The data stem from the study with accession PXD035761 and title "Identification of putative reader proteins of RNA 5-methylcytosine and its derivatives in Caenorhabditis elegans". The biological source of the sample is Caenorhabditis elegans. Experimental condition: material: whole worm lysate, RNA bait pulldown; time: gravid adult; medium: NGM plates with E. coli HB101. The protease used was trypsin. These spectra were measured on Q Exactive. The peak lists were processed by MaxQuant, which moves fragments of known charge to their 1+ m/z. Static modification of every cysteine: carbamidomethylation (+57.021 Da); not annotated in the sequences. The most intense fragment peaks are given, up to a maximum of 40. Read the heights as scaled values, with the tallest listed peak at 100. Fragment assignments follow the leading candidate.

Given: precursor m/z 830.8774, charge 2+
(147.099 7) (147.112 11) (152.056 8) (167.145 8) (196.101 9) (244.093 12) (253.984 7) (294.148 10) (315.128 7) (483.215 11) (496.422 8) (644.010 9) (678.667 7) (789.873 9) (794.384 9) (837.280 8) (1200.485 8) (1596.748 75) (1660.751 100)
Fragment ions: y1 +K (147.112), y2 +M[Oxidation] (294.148), b3 +[Acetyl]-SGG (244.093), b4 +A (315.128), b9 (794.384), prec (1660.751)
Call: [Acetyl]-SGGAAHSALTEEDVM[Oxidation]K
Certainty: good
PTMs: acetylation on the N-terminus and oxidation on M15
Calculated monoisotopic mass: 1659.7410 Da
Precursor error: -0.5 ppm
Explained intensity: 46%
Bonds covered: 5 of 15
Protein match: Small ribosomal subunit protein uS2 (rps-0, P46769)
Neutral mass: 1659.740 Da
Residues whose order the peaks leave open: S1-G3, A5-L9, T10-V14